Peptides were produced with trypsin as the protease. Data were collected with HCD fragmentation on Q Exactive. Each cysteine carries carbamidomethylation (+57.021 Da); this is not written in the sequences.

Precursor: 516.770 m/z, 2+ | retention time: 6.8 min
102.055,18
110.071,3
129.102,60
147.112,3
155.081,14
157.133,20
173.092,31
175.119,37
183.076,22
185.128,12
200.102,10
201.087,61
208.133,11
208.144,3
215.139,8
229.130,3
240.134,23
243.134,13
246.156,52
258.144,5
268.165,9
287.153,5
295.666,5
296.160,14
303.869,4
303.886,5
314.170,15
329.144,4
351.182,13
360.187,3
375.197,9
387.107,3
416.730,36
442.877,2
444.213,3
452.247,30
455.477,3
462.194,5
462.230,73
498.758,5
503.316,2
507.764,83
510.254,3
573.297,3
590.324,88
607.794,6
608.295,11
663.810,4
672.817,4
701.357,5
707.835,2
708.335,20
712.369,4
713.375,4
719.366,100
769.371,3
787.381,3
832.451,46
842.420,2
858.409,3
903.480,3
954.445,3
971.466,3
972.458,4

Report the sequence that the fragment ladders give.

The precursor at m/z 516.770, charge 2+, has a neutral mass of 1031.525 Da.

y ions read from the C-terminal end; the starting point is water plus a proton (19.018):
y1 175.119: +156.101 = R
y2 246.156: +71.037 = A
y3 375.197: +129.041 = E
y4 462.230: +87.033 = S
y5 590.324: +128.094 = K
y6 719.366: +129.042 = E
y7 832.451: +113.085 = L/I
y8 903.480: +71.029 = A
Mass difference, last y ion to MH+: 129.05 = E

b series, read from the N-terminus, starting from a proton (1.007):
b2 201.087: +200.080 = possibly A + E
b3 314.170: +113.083 = L/I
b(n) 787.381: +473.211 = a gap, not read here
Between the last b ion and the whole peptide (MH+ - H2O): 227.14 = possibly A + R, or L/I + N, or Q + V

The sequence assigned to this spectrum is EALEKSEAR, and its computed mass is 1031.525 Da. Telling L from I takes more than these masses.

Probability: 99%
Fragment ions:
ion	m/z
y1 +R	175.119
y2 +A	246.156
y3 +E	375.197
y4 +S	462.230
y5 +K	590.324
y5 2+	295.666
y6 +E	719.366
y6 2+	360.187
y7 +L	832.451
y7 2+	416.730
y8 +A	903.480
y8 2+	452.247
b2 +EA	201.087
b3 +L	314.170
b7	787.381
y2-NH3	229.130
y5-NH3	573.297
y5-NH3 2+	287.153
y6-H2O	701.357
y6-H2O 2+	351.182
b2-H2O	183.076
b3-H2O	296.160
b7-H2O	769.371
a1	102.055
a2	173.092
p-H2O 2+	507.764
int AL-CO	157.133
int AL	185.128
int LE-CO	215.139
int EK-H2O	240.134
int LE	243.134
int EK	258.144